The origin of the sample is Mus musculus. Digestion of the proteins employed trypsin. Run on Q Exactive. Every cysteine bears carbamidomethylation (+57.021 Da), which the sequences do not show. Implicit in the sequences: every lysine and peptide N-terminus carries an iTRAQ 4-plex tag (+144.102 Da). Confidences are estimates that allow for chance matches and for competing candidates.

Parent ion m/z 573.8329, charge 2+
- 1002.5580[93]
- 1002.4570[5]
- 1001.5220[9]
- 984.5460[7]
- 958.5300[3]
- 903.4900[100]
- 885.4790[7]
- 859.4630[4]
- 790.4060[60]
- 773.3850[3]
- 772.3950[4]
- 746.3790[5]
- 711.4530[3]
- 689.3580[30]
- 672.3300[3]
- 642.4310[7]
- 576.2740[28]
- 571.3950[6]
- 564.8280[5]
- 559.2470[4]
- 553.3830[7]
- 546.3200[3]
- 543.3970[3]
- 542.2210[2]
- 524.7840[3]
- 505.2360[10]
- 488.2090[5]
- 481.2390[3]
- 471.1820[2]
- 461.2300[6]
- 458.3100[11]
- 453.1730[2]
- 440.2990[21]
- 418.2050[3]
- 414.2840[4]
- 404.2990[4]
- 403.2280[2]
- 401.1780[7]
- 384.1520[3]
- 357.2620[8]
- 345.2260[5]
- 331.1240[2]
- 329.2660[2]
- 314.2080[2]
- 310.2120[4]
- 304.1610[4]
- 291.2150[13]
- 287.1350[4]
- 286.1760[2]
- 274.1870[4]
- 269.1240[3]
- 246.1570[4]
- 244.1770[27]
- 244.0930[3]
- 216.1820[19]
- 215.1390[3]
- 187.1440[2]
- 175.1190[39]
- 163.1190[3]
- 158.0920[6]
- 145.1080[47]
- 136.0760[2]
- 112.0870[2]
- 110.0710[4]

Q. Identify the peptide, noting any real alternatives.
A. VLTLASNER (99%)

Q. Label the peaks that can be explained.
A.
immonium R-NH3: 112.09
whole tag: 145.11
y1-NH3: 158.09
y1: 175.12
int. LT-CO: 187.14
int. LT: 215.14
a1: 216.18
int. NE: 244.09
b1: 244.18
int. TLA: 286.18
y2-NH3: 287.14
y2: 304.16
a2: 329.27
int. SNE: 331.12
b2: 357.26
y3-NH3: 401.18
y3: 418.21
b3-H2O: 440.30
b3: 458.31
y4-NH3: 488.21
y4: 505.24
a4: 543.40
b4-H2O: 553.38
y5-NH3: 559.25
parent-H2O++: 564.83
b4: 571.40
y5: 576.27
b5: 642.43
y6-NH3: 672.33
y6: 689.36
b6-H2O: 711.45
y7-H2O: 772.40
y7-NH3: 773.39
y7: 790.41
y8-H2O: 885.48
y8: 903.49

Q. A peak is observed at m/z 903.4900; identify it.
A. The ion y8 accounts for m/z 903.4900: the last 8 residues (LTLASNER), charge 1+.